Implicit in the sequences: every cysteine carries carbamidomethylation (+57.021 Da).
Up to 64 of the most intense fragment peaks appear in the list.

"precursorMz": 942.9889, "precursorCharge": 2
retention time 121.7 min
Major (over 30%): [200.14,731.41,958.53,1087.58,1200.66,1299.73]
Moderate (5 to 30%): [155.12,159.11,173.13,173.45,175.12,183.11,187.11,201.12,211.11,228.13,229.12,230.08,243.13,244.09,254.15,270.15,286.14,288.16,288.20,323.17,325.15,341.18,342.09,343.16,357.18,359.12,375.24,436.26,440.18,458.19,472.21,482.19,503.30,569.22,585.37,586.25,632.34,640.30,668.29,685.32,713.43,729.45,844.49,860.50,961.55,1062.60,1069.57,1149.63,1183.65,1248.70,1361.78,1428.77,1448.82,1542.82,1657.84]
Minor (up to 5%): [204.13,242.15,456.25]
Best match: NLDNEVLENIVEQSIR [99%]
Mods: none
Precursor mass error: +2.3 ppm
Matched intensity: 74%
Backbone bonds with an ion: 14 of 15
Protein match: Bifunctional 3-dehydroquinate synthase/phosphatase (aroB, Q8RF47)
Location: 200-215
Taxon: Fusobacterium nucleatum
Observed mass: 1883.963 Da
Stretches of unproven order: N1-L2
Assignments: y10 = 1200.66, y9 = 1087.58, y11 = 1299.73, y8 = 958.53, a2 = 200.14, y6 = 731.41, b2 = 228.13, y5 = 632.34, y4 = 503.30, y1 = 175.12, b3 = 343.16, b5 = 586.25, internal-DNE = 359.12, y3 = 375.24, y7 = 844.49, b5-NH3 = 569.22, internal-NE = 244.09, y14 = 1657.84, y12 = 1428.77, y13 = 1542.82, internal-SI = 201.12, internal-SI-H2O = 183.11, internal-DN = 230.08, b2-NH3 = 211.11, internal-LEN = 357.18, b4-NH3 = 440.18, b3-H2O = 325.15, internal-LD = 229.12, y9-H2O = 1069.57, y2 = 288.20, b6 = 685.32, b6-NH3 = 668.29, internal-DNEV = 458.19, internal-LE = 243.13, internal-LDNE = 472.21, internal-SI-CO = 173.13, internal-NEVL = 456.25

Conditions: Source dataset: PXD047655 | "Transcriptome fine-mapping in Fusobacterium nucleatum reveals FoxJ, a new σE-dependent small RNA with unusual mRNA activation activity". Taxon: Fusobacterium nucleatum subsp. nucleatum ATCC 23726. Proteins were digested with trypsin. For these measurements the instrument was Orbitrap Fusion and fragmentation was done by HCD.